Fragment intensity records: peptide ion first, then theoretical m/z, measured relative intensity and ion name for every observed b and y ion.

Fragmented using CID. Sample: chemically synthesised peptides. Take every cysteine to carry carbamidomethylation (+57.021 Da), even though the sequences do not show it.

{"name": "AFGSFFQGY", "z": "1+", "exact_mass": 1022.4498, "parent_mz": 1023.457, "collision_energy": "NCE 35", "msms": [[363.166, 30, "b4"], [367.161, 100, "y3"], [510.235, 220, "b5"], [514.230, 290, "y4"], [657.303, 340, "b6"], [661.298, 140, "y5"], [748.330, 70, "y6"], [785.362, 1000, "b7"], [805.352, 380, "y7"], [842.383, 650, "b8"], [952.420, 50, "y8"]]}

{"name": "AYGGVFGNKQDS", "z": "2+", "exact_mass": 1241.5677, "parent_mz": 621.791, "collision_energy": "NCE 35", "msms": [[221.077, 40, "y2"], [235.108, 50, "b2"], [292.129, 20, "b3"], [349.151, 90, "b4"], [398.185, 40, "y7++"], [447.727, 20, "b9++"], [448.219, 180, "b5"], [476.230, 20, "y9++"], [477.230, 70, "y4"], [504.741, 130, "y10++"], [511.756, 90, "b10++"], [569.270, 1000, "b11++"], [586.273, 280, "y11++"], [591.273, 90, "y5"], [595.287, 240, "b6"], [648.295, 250, "y6"], [652.309, 20, "b7"], [766.352, 40, "b8"], [795.363, 510, "y7"], [894.447, 140, "b9"], [951.453, 50, "y9"], [1008.474, 170, "y10"], [1022.505, 160, "b10"]]}

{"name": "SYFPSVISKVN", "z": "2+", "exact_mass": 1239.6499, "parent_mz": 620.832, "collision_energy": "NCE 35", "msms": [[232.129, 60, "y2"], [251.103, 190, "b2"], [330.208, 20, "y6++"], [360.224, 80, "y3"], [398.171, 310, "b3"], [422.250, 470, "y8++"], [447.256, 220, "y4"], [495.224, 40, "b4"], [495.785, 900, "y9++"], [505.271, 50, "b9++"], [554.805, 450, "b10++"], [560.340, 400, "y5"], [577.316, 110, "y10++"], [582.256, 20, "b5"], [659.409, 10, "y6"], [681.324, 200, "b6"], [746.441, 80, "y7"], [794.408, 80, "b7"], [843.493, 1000, "y8"], [881.440, 70, "b8"], [990.562, 140, "y9"], [1009.535, 120, "b9"], [1108.604, 360, "b10"]]}

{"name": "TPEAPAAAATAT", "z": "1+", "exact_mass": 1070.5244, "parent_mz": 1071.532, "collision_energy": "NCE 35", "msms": [[399.187, 23, "b4"], [567.277, 58, "b6"], [638.314, 116, "b7"], [673.352, 279, "y8"], [709.352, 209, "b8"], [744.389, 140, "y9"], [780.389, 326, "b9"], [873.431, 35, "y10"], [881.436, 453, "b10"], [952.473, 1000, "b11"], [970.484, 12, "y11"]]}

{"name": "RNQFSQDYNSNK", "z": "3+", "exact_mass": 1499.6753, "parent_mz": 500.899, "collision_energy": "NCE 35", "msms": [[261.156, 46, "y2"], [271.151, 31, "b2"], [273.643, 200, "b4++"], [313.151, 138, "y5++"], [317.159, 738, "b5++"], [348.188, 169, "y3"], [370.664, 138, "y6++"], [381.188, 292, "b6++"], [399.210, 554, "b3"], [434.693, 415, "y7++"], [438.702, 646, "b7++"], [462.231, 461, "y4"], [478.209, 308, "y8++"], [520.233, 292, "b8++"], [546.278, 584, "b4"], [551.744, 62, "y9++"], [577.255, 169, "b9++"], [615.773, 77, "y10++"], [620.771, 138, "b10++"], [625.294, 523, "y5"], [633.310, 338, "b5"], [677.792, 77, "b11++"], [740.321, 1000, "y6"], [761.369, 138, "b6"], [868.380, 385, "y7"], [876.396, 92, "b7"], [955.412, 123, "y8"]]}